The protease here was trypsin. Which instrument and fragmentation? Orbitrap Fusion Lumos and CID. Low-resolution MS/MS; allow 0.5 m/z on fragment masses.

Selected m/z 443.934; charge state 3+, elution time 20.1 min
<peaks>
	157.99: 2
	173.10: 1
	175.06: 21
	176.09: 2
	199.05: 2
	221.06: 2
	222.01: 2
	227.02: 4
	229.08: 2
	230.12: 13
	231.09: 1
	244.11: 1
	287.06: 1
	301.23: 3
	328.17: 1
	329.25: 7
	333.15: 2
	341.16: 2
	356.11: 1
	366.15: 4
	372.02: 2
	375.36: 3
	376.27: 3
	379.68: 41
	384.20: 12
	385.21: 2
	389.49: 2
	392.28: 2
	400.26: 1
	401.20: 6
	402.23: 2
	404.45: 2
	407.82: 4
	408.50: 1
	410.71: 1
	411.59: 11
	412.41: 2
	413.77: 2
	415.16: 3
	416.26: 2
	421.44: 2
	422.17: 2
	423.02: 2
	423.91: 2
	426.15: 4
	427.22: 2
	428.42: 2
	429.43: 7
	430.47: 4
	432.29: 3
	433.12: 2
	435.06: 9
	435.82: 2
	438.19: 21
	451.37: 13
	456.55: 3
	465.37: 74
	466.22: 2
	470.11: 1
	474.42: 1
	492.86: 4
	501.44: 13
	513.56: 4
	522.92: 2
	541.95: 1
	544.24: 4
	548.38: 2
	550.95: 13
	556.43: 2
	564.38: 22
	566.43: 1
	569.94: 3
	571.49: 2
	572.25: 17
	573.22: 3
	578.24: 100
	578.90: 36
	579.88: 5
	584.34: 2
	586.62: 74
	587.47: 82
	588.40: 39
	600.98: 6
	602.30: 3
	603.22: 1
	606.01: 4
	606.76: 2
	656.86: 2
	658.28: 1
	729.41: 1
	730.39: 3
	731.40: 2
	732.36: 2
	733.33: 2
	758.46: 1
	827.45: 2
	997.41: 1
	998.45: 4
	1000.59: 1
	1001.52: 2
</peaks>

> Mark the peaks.
* 578.24 = b6^2
* 465.37 = b4^2
* 379.68 = y4^2
* 175.06 = y1
* 438.19 = parent-H2O^3
* 572.25 = b3
* 501.44 = y6^2
* 384.20 = y3-NH3
* 329.25 = b1
* 401.20 = y3
* 544.24 = a3
* 573.22 = b3 13C
* 301.23 = a1
* 385.21 = y3-NH3 13C
* 402.23 = y3 13C

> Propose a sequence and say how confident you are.
#1 (+229.16)-VNEK(+229.16)PER [fairly high, 90%]